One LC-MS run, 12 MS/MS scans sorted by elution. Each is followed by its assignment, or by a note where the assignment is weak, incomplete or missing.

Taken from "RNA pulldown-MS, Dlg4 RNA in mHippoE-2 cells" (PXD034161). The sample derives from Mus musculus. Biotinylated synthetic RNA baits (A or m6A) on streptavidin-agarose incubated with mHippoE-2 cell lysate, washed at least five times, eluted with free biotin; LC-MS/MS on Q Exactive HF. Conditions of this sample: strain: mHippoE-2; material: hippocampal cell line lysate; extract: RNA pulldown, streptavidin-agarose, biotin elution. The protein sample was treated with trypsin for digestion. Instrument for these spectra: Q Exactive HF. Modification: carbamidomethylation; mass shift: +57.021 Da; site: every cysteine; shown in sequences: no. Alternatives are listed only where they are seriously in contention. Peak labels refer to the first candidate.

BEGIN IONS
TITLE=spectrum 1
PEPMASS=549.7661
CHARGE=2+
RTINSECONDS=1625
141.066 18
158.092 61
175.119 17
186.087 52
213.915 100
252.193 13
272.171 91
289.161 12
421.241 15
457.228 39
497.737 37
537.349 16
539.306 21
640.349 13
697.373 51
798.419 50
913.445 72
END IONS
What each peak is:
158.092 → a2
175.119 → y1
186.087 → b2
289.161 → y2
457.228 → y8++
539.306 → y4
640.349 → y5
697.373 → y6
798.419 → y7
913.445 → y8
Call: NADTGTHLNR
Conf.: firm, 99%
Other contenders: none in contention

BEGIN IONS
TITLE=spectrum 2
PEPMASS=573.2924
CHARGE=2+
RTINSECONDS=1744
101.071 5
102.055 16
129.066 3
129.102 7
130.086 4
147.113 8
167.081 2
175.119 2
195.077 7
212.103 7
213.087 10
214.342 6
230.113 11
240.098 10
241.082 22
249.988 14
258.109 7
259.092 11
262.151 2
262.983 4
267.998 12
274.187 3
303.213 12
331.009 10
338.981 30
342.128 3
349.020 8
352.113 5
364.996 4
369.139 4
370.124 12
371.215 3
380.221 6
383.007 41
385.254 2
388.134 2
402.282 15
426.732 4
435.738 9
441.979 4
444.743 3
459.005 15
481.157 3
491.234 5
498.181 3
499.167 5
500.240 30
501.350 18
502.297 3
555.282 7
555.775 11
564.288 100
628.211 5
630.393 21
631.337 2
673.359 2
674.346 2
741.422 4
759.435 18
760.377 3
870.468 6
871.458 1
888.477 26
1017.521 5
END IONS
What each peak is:
101.071 → a1
102.055 → imm E
129.102 → y1-H2O
130.086 → y1-NH3
147.113 → y1
230.113 → a2
240.098 → b2-H2O
241.082 → b2-NH3
258.109 → b2
259.092 → int. EE
303.213 → y2
369.139 → b3-H2O
370.124 → b3-NH3
371.215 → y6-H2O++
380.221 → y6++
385.254 → y3-NH3
388.134 → int. EEE
402.282 → y3
435.738 → y7-H2O++
444.743 → y7++
491.234 → b8-H2O++
498.181 → b4-H2O
499.167 → b4-NH3
500.240 → b8++
501.350 → y4
564.288 → p-H2O++
628.211 → b5-NH3
630.393 → y5
741.422 → y6-H2O
759.435 → y6
870.468 → y7-H2O
871.458 → y7-NH3
888.477 → y7
1017.521 → y8
Call: QEEEEVVRK
Conf.: firm, 99%
Other contenders: none in contention

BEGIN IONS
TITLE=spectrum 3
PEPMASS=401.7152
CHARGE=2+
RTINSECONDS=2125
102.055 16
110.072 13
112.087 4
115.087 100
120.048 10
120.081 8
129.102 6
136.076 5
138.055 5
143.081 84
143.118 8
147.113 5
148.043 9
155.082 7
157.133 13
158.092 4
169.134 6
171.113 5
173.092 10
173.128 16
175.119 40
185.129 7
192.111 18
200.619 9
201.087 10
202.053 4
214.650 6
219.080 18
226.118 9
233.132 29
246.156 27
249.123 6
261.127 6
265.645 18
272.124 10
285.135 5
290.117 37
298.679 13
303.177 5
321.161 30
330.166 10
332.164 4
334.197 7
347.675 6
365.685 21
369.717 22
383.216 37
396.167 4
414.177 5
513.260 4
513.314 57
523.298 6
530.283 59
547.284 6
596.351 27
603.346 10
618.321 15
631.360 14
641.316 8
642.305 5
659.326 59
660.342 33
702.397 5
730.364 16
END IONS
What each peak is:
112.087 → imm R-NH3
115.087 → a2
143.081 → b2
158.092 → y1-NH3
175.119 → y1
200.619 → y4++
226.118 → b3-CH4SO
246.156 → y2
290.117 → b3
303.177 → y3
332.164 → int. AM(+15.99)L
369.717 → p-CH4SO++
513.314 → y5
596.351 → y6-CH4SO
Call: AAM(+15.99)LPGAR
Conf.: firm, 99%
Other contenders: none in contention

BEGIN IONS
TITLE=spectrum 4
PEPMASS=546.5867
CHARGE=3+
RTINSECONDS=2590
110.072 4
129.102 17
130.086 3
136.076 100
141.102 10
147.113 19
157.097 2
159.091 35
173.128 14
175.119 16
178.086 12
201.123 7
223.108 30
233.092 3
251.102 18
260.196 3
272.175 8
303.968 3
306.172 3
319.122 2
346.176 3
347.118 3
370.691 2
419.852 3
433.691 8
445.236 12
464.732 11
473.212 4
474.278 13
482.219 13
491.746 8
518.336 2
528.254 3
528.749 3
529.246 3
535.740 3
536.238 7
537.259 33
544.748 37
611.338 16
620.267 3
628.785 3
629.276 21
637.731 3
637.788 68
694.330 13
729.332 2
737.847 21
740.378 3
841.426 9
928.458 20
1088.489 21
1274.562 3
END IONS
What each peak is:
110.072 → imm H
136.076 → imm Y
159.091 → imm W
173.128 → int. SI-CO
175.119 → y1
201.123 → int. SI
223.108 → a2
233.092 → b2-H2O
251.102 → b2
306.172 → y5++
319.122 → int. WC-CO
346.176 → b3-H2O
347.118 → int. WC
370.691 → y6++
464.732 → y8++
474.278 → y4
535.740 → y9-H2O++
536.238 → y9-NH3++
544.748 → y9++
611.338 → y5
628.785 → y10-H2O++
629.276 → y10-NH3++
637.788 → y10++
694.330 → y11++
729.332 → y12-NH3++
737.847 → y12++
740.378 → y6
841.426 → y7
928.458 → y8
1088.489 → y9
1274.562 → y10
Call: YSIWCSTEHGNKR
Conf.: firm, 99%
Other contenders: none in contention

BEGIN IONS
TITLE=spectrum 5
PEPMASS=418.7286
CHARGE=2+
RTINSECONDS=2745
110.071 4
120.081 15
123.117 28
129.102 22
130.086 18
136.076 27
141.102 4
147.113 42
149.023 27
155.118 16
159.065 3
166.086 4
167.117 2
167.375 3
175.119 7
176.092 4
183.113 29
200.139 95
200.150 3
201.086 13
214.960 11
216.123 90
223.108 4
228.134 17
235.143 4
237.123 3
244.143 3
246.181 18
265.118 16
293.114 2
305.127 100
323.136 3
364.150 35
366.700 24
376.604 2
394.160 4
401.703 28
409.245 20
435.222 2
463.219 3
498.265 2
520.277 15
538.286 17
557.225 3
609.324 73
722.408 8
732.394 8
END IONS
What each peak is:
129.102 → y1-H2O
130.086 → y1-NH3
136.076 → imm Y
147.113 → y1
200.139 → a2
228.134 → b2
246.181 → y2
364.150 → int. AEY
409.245 → y3
463.219 → int. AEYV
520.277 → y4-H2O
538.286 → y4
609.324 → y5
722.408 → y6
Call: NLAEYVK
Conf.: firm, 99%
Other contenders: none in contention

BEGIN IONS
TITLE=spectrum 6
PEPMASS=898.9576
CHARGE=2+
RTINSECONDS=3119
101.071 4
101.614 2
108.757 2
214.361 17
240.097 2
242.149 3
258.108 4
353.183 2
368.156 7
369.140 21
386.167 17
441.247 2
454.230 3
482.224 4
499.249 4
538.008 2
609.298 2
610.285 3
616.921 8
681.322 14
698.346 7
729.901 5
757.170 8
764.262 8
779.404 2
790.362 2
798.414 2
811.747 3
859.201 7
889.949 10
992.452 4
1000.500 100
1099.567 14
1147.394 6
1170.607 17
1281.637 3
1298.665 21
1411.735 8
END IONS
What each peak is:
101.071 → a1
240.097 → b2-H2O
242.149 → int. QI
258.108 → b2
368.156 → b3-H2O
369.140 → b3-NH3
386.167 → b3
441.247 → int. QIQA
482.224 → b4-NH3
499.249 → b4
609.298 → b5-H2O
610.285 → b5-NH3
681.322 → b6-NH3
698.346 → b6
779.404 → b7-H2O
790.362 → y7
889.949 → p-H2O++
1000.500 → y9
1099.567 → y10
1170.607 → y11
1281.637 → y12-NH3
1298.665 → y12
1411.735 → y13
Call: QEQIQAVPIANCQAAR
Conf.: good, 90%
Other contenders: none in contention

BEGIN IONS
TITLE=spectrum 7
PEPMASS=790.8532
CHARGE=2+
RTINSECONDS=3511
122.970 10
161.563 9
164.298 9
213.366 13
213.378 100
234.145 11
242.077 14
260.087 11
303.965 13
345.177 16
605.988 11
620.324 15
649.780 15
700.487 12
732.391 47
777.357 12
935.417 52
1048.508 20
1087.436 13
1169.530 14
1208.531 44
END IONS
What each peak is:
242.077 → b3-H2O
260.087 → b3
777.357 → y6
935.417 → y8
1048.508 → y9
1208.531 → y10
Call: DSGICISASNWQDK
Conf.: good, 90%
Other contenders: none in contention

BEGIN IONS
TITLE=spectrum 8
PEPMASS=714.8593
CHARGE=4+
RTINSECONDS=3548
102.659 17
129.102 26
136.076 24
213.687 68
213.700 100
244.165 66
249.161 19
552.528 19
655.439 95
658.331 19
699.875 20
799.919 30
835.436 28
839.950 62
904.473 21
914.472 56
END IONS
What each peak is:
129.102 → y1-H2O
244.165 → y2
658.331 → b6
699.875 → y13++
799.919 → y15++
835.436 → y16++
914.472 → y18++
Call: VSKDEVQNEGTAAESDSPLKEDGLLPK
Conf.: tentative, 60%
Other contenders: none in contention

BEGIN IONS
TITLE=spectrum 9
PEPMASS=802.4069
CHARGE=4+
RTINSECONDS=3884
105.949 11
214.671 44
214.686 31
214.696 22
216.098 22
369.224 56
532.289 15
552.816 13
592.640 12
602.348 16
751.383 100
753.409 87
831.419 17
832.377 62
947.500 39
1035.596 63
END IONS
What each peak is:
751.383 → y7
831.419 → y16++
832.377 → b8
947.500 → y9
Call: RTSAETADVATSELLVNQASTNPVPGDGLHR
Conf.: tentative, 60%
Other contenders: none in contention

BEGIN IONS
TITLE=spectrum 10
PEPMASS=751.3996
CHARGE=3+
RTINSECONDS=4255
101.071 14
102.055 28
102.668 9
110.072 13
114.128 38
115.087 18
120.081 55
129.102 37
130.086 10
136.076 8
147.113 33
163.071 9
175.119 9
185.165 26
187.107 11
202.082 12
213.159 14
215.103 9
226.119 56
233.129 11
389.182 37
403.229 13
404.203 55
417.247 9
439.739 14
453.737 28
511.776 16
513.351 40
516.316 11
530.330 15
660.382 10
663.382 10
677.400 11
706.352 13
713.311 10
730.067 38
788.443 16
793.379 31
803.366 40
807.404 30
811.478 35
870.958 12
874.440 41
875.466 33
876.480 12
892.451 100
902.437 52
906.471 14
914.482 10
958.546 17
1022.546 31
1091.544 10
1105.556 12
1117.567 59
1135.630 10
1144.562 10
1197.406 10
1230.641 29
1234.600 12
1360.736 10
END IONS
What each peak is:
101.071 → imm Q
110.072 → imm H
120.081 → imm F
129.102 → y1-H2O
130.086 → y1-NH3
147.113 → y1
185.165 → int. LV-CO
187.107 → int. VS
213.159 → int. LV
226.119 → int. PQ
511.776 → y8++
513.351 → y4
660.382 → y5
706.352 → b7
730.067 → p-CH4SO+++
788.443 → y6
793.379 → b8
811.478 → y7-CH4SO
870.958 → y15++
874.440 → b9-H2O
875.466 → y7
892.451 → b9
914.482 → y16++
958.546 → y8-CH4SO
1022.546 → y8
1117.567 → b11
1135.630 → y9
1230.641 → b12
1360.736 → y11
Call: (-17.03)-QTLVSHGSVPQLFSQM(+15.99)PIRK
Conf.: firm, 99%
Other contenders: none in contention

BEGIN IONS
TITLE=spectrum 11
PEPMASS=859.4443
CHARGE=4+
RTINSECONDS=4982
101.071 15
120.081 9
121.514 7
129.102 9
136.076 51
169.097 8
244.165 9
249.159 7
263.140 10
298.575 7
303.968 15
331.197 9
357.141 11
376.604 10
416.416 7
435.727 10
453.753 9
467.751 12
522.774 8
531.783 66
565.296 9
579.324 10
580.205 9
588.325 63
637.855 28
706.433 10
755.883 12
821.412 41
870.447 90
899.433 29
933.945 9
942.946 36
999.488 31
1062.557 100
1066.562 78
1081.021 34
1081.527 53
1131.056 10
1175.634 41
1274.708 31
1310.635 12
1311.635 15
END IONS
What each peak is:
101.071 → imm Q
120.081 → imm F
129.102 → y1-H2O
136.076 → imm Y
169.097 → b2-NH3
244.165 → y2
263.140 → int. VY
331.197 → y3
435.727 → y8++
467.751 → b10++
522.774 → b11-H2O++
531.783 → b11++
565.296 → y5
579.324 → b12-H2O++
588.325 → b12++
637.855 → b13++
755.883 → y14++
821.412 → b9
870.447 → y8
899.433 → y17++
933.945 → y18-H2O++
942.946 → y18++
999.488 → y19++
1062.557 → b11
1066.562 → y10
1081.021 → y20++
1081.527 → y20++ isotope
1175.634 → b12
1274.708 → b13
1310.635 → y12
1311.635 → y12 isotope
Call: KGVFTGSSGLQIVYLSGTESLDEPVPAHSFSPK
Conf.: good, 90%
Other contenders: none in contention

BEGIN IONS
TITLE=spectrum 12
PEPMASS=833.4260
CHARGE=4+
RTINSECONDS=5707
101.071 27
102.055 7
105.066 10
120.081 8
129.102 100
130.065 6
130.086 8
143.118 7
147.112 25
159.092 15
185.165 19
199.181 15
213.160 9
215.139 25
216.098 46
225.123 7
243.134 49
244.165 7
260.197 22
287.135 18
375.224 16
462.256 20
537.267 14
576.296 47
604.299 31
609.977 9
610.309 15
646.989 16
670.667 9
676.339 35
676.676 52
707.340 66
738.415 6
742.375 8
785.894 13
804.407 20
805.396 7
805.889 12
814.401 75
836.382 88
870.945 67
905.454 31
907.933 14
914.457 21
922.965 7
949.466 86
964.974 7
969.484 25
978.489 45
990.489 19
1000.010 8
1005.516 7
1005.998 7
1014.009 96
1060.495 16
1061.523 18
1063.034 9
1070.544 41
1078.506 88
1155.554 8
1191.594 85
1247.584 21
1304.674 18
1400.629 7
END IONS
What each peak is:
101.071 → imm Q
102.055 → imm E
120.081 → imm F
129.102 → y1-H2O
130.086 → y1-NH3
147.112 → y1
185.165 → a2
213.160 → b2
215.139 → int. LE-CO
216.098 → int. SQ
225.123 → int. LE-H2O
243.134 → int. LE
260.197 → y2
287.135 → int. SQA
375.224 → y3
462.256 → y4
576.296 → y5
609.977 → b17+++
610.309 → b17+++ isotope
676.339 → b19+++
676.676 → b19+++ isotope
707.340 → y6
738.415 → b7
742.375 → b13++
785.894 → b14++
805.396 → b15-H2O++
805.889 → b15-NH3++
814.401 → b15++
836.382 → y7
870.945 → b16++
905.454 → b17-H2O++
914.457 → b17++
949.466 → y8
969.484 → b18-H2O++
978.489 → b18++
1014.009 → b19++
1060.495 → y9-H2O
1070.544 → b20++
1078.506 → y9
1191.594 → y10
1304.674 → y11
Call: IVKPNGEKPDEFESGISQALLELEMNSDLK
Conf.: firm, 99%
Other contenders: none in contention
Probably mixed in: AVEEGELLQDAVGEAWSLGSSEPK [z=3] - y2 244.165, y8 804.407, y9 990.489, y10 1061.523, b11 1155.554, y12 1247.584